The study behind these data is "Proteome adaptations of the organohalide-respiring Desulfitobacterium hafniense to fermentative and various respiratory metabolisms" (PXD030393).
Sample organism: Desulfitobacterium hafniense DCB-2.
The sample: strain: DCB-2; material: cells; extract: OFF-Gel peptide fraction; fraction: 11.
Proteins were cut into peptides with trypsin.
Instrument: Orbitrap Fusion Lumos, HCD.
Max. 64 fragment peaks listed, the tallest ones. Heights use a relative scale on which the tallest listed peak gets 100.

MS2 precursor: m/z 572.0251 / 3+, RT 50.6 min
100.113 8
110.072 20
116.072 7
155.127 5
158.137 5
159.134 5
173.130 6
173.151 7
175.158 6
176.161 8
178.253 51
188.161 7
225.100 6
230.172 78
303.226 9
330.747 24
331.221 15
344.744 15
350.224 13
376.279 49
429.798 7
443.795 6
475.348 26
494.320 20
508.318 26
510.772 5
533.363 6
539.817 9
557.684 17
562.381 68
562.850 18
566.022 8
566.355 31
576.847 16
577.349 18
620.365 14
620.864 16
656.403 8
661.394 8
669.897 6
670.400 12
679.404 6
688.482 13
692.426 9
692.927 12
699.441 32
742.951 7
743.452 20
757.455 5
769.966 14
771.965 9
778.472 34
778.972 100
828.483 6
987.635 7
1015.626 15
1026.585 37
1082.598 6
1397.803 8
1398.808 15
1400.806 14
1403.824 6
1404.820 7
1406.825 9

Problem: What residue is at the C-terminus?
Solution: Residue: lysine (K).

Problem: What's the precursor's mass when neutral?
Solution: M = (m/z − 1.00728) × 3 = 1713.053 Da.

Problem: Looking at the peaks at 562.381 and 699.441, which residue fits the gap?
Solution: The gap equals 137.060 and corresponds to histidine (H), which has a residue mass of 137.059.

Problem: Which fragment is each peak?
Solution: 376.279 y1 +K(+229.16), 475.348 y2 +V, 562.381 y3 +S, 699.441 y4 +H, 350.224 y4(2+), 828.483 y5 +Q(+0.98), 1026.585 y7 +PT, 692.426 y8(2+) +K(+229.16), 331.221 b1 +(+229.16)-T, 688.482 b2 +K(+229.16), 344.744 b2(2+), 443.795 b4(2+) +PT, 1015.626 b5 +Q(+0.98), 508.318 b5(2+), 576.847 b6(2+) +H, 620.365 b7(2+) +S, 669.897 b8(2+) +V, 303.226 a1, 987.635 a5, 566.022 precursor-H2O(3+), 566.355 precursor-NH3(3+), 225.100 HS internal, 110.072 H immonium, 230.172 intact tag, 577.349 b6(2+)+i, 620.864 b7(2+)+i, 692.927 y8(2+)+i

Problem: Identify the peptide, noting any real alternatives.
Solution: (+229.16)-TK(+229.16)PTQ(+0.98)HSVK(+229.16)
Match probability: 99%

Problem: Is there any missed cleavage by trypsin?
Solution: It has none.

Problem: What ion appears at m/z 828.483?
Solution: Ion: y5. m/z: 828.483. Corresponds to the last 5 residues (QHSVK), charge 1+.

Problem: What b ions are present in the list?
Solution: b1, b2, b4, b5, b6, b7 and b8.